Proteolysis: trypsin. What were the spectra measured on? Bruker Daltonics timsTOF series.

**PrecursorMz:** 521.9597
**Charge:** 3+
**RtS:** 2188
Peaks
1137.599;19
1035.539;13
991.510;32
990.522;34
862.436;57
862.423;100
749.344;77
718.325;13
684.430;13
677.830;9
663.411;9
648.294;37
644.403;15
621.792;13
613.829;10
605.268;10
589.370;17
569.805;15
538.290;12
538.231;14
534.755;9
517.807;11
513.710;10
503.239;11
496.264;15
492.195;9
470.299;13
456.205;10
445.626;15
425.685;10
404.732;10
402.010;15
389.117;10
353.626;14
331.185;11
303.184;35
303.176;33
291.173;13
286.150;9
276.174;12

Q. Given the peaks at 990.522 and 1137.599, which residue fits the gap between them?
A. Delta = 147.077; match: phenylalanine (F) (residue mass 147.068).

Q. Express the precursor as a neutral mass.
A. It comes to 1562.857 Da, via (m/z − 1.00728) × 3.

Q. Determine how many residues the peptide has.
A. Peptide length = 13 residues.

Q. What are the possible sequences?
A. LLSLFKLTETDQR (99%)

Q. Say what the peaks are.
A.
- 286.150: y2-17
- 303.176: y2
- 648.294: y5
- 749.344: y6
- 862.423: y7
- 990.522: y8
- 1137.599: y9